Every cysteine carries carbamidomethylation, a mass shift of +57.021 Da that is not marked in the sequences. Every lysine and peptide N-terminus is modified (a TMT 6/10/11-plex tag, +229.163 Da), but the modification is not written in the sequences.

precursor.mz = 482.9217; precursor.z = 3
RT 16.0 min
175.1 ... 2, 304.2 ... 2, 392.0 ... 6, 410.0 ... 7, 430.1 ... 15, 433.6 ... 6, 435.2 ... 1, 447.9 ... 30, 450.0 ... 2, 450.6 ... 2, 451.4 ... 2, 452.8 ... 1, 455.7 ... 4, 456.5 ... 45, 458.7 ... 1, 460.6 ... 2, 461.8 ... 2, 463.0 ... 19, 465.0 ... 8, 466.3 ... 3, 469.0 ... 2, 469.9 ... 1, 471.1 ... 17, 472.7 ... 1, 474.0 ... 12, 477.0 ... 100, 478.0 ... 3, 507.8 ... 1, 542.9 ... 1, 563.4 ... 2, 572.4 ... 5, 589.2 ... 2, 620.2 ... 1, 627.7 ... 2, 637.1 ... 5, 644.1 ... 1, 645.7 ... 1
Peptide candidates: {"DEDRLREER": "95%"}
Modifications: only the fixed ones
Formula: C55[13C]4H100N19[15N]O22
Theoretical neutral mass: 1445.7426 Da
Precursor error: +0.5 ppm
Intensity explained: 44%
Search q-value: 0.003
Source protein: Epsin-1 (Epn1, Q80VP1)
Location: 136-144
Protein's organism: Mus musculus
Precursor neutral mass: 1445.743 Da
Stretches of unproven order: D1-E2, D3-E7
Ion assignments: y2+ = 304.2, y6++ or b5++ = 430.1, b2+ = 474.0, precursor-H2O+++ = 477.0, b7++ = 572.4, b8++ = 637.1

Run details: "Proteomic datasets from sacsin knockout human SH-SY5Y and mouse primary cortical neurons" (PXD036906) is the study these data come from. Sample from Mus musculus. Enzyme: trypsin. Ions fragmented via CID. Fragments were measured at unit resolution, so match them within 0.5 m/z.